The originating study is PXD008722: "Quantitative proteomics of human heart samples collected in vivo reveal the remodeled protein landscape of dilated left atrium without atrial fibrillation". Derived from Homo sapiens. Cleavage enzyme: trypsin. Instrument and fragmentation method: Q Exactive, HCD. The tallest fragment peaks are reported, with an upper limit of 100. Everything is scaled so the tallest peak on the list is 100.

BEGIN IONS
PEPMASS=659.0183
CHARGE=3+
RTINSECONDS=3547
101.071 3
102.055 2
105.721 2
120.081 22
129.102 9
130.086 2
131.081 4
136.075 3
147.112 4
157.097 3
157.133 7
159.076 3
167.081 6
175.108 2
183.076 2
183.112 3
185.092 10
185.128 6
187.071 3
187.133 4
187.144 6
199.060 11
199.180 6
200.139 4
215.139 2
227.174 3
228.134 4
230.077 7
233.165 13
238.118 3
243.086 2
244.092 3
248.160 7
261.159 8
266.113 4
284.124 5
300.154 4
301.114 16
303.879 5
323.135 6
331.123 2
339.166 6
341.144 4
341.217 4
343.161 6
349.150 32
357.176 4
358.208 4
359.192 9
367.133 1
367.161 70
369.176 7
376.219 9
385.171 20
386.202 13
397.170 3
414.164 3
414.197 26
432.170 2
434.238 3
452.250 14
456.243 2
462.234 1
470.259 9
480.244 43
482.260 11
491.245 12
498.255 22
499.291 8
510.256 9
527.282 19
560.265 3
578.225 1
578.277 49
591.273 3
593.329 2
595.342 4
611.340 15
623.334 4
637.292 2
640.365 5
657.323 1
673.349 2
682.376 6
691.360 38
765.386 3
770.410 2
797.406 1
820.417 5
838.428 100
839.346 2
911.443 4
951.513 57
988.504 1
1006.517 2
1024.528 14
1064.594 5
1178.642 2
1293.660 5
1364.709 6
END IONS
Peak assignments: y1 +K (147.112) | y2 +T (248.160) | y3 +Q (376.219) | y4 +D (491.245) | y5 +S (578.277) | y6 +L (691.360) | y7 +F (838.428) | y8 +I (951.513) | y9 +I (1064.594) | y10 +N (1178.642) | y11 +D (1293.660) | y12 +A (1364.709) | b2 +(pyro)-QA (183.076) | b3 +T (284.124) | b4 +T (385.171) | b5 +I (498.255) | b6 +I (611.340) | b7 +A (682.376) | b8 +D (797.406) | b9 +N (911.443) | b10 +I (1024.528) | y1-H2O (129.102) | y1-NH3 (130.086) | y3-H2O (358.208) | y3-NH3 (359.192) | y5-H2O (560.265) | y6-H2O (673.349) | y7-H2O (820.417) | b3-H2O (266.113) | b4-H2O (367.161) | b5-H2O (480.244) | b6-H2O (593.329) | b10-H2O (1006.517) | a4 (357.176) | a5 (470.259) | internal IA-CO (157.133) | internal AD-CO (159.076) | internal IA (185.128) | internal AD (187.071) | internal TI-CO (187.144) | internal II-CO (199.180) | internal NI-CO (200.139) | internal TI (215.139) | internal II (227.174) | internal NI (228.134) | internal DN (230.077) | internal IF-CO (233.165) | internal DQ (244.092) | internal IF (261.159) | internal IAD (300.154) | internal ADN (301.114) | internal SDQ (331.123) | internal NII (341.217) | internal DNI (343.161) | internal IADN (414.197) | internal SDQT (432.170) | internal DNII (456.243) | imm. Q (101.071) | imm. F (120.081)
Putative peptide: (pyro)-QATTIIADNIIFLSDQTK (confidence 99%)
Molecular formula: C88H143N21O30 | Cleavages seen: 16 of 17 | Observed mass: 1974.033 Da